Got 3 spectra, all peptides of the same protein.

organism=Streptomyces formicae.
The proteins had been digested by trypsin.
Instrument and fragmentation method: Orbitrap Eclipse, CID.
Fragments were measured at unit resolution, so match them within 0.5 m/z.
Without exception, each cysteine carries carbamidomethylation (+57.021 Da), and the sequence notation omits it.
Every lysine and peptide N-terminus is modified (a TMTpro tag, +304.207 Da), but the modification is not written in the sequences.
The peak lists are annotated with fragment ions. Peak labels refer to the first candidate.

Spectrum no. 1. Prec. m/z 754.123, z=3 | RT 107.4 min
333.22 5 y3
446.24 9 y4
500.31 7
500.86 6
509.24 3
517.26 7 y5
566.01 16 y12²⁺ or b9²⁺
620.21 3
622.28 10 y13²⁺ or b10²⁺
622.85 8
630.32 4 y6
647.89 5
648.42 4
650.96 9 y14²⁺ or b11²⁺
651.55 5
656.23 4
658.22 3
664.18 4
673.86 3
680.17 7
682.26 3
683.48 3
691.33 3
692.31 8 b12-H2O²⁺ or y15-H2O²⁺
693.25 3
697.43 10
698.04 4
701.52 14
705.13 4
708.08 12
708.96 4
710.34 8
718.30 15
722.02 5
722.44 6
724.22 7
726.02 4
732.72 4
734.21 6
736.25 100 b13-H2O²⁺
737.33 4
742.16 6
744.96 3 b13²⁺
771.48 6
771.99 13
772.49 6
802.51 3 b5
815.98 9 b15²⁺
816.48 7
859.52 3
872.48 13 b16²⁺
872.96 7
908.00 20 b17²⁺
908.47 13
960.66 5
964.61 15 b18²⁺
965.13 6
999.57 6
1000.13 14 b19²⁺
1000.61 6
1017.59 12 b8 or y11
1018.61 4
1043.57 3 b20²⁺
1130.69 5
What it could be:
  TALVIGTGLIGTSAALALASR (confident)

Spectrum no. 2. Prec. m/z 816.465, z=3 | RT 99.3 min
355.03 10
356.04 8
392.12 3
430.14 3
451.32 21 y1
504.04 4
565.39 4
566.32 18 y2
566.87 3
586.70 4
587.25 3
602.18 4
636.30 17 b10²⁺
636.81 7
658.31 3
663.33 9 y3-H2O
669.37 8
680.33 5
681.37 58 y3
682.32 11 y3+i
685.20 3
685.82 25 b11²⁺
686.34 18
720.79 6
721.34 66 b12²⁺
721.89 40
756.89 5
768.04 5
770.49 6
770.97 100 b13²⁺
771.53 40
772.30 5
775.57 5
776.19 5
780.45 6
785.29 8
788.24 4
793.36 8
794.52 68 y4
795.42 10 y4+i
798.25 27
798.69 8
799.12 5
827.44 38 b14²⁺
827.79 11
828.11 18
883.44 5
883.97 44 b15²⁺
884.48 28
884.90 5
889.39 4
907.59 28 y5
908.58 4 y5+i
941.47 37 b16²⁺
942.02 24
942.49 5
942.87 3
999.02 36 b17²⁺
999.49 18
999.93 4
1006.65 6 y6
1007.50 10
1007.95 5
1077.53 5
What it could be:
  HGAAPAAYEVVAVLIDDK (confident)

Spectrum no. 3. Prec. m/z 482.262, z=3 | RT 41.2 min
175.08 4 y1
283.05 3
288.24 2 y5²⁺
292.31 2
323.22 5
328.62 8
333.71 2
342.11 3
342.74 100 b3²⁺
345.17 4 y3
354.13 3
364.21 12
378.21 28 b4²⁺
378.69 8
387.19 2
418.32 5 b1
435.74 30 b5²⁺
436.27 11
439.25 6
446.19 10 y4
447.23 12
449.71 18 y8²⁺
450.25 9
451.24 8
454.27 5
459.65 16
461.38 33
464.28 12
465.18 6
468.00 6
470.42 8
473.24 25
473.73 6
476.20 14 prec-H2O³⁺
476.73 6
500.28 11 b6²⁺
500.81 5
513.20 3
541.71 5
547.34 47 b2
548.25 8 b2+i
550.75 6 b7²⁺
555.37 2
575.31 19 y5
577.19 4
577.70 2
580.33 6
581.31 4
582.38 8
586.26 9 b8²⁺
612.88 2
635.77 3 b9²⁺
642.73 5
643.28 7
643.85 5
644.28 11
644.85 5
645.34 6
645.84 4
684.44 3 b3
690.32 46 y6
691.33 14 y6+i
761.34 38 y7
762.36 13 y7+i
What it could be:
  LEHADETAVR (confident)

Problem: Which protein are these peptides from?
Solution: Arogenate dehydrogenase (KY5_1658c, A0A291Q596).

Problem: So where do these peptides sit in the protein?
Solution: TALVIGTGLIGTSAALALASR (3-23), LEHADETAVR (191-200), HGAAPAAYEVVAVLIDDK (285-302).

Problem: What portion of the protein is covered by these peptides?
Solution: In residues: 49 of 361, or 14%.